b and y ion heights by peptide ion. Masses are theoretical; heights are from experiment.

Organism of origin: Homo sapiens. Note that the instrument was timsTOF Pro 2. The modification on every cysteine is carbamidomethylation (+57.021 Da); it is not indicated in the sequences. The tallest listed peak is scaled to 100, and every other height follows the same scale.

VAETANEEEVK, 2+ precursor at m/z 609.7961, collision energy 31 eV
246.181=24 y2
300.155=25 b3
401.203=29 b4
504.266=32 y4
586.283=27 b6
633.309=7 y5
715.326=22 b7
747.352=74 y6
818.389=100 y7
844.368=14 b8
919.437=29 y8
973.411=14 b9
1048.479=27 y9
1119.516=29 y10

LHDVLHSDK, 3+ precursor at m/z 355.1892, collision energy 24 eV
243.619=20 y4^2
251.150=46 b2
262.140=15 y2
300.161=12 y5^2
349.172=63 y3
349.695=15 y6^2
358.198=17 b6^2
366.177=53 b3
401.714=14 b7^2
407.209=10 y7^2
459.227=14 b8^2
465.246=100 b4
475.738=32 y8^2
486.231=87 y4
578.330=14 b5
599.315=35 y5
698.383=8 y6
813.410=19 y7

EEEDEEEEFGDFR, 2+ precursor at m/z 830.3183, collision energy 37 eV
259.092=65 b2
388.135=42 b3
494.236=67 y4
503.162=42 b4
632.205=73 b5
641.304=63 y5
761.247=100 b6
770.347=44 y6
899.389=77 y7

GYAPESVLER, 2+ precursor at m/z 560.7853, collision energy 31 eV
221.092=54 b2
292.129=11 b3
304.162=7 y2
417.246=37 y3
516.314=25 y4
518.225=13 b5
603.346=68 y5
605.257=3 b6
732.389=56 y6
829.441=100 y7
900.479=10 y8

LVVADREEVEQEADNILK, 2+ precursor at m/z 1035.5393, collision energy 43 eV
312.228=40 b3
373.281=84 y3
487.324=73 y4
654.393=87 b6
673.388=100 y6
783.436=20 b7
802.430=91 y7
912.479=89 b8
1011.547=18 b9